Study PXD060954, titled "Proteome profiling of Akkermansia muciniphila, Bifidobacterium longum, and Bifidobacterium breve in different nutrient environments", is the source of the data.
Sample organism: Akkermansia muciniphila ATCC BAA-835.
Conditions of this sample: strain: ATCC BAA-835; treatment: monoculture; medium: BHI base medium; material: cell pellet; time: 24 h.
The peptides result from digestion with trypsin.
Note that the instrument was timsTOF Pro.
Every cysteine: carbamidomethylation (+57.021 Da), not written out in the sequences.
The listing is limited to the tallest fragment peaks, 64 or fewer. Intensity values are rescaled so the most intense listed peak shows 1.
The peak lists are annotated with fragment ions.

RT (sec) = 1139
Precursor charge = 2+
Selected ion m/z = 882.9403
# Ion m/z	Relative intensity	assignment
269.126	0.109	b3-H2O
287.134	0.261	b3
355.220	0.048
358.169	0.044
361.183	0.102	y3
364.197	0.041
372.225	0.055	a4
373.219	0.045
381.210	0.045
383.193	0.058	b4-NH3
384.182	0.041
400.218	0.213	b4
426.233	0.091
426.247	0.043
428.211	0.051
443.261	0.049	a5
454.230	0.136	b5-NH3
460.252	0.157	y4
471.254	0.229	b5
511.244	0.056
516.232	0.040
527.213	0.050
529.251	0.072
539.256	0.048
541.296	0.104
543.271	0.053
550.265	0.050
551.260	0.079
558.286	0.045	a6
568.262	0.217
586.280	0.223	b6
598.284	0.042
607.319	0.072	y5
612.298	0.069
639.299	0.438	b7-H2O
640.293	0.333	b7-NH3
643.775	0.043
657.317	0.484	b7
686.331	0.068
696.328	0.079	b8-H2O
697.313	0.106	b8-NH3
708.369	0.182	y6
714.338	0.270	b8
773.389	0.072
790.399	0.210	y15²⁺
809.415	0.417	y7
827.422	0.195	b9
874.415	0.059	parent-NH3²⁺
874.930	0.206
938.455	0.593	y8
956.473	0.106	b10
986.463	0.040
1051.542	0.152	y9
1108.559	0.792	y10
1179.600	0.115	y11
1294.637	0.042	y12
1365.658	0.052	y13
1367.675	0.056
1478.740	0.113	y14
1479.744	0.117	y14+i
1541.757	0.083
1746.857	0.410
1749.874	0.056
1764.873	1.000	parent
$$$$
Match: ANTLADAGIETTFVDAR
Match confidence: 0.99
PTMs: none; Molecular formula: C75H121N21O28; Mass error: -1.7 ppm; Share of listed intensity explained: 76%; Bonds covered: 13 of 16; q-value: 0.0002; Protein: O-acetylhomoserine/O-acetylserine sulfhydrylase (Amuc_2013, B2UP52); Position in protein: 120-136; Species: Akkermansia muciniphila; Peptide ends: one end was not made by the enzyme; Residues whose order the peaks leave open: A1-N2, D15-R17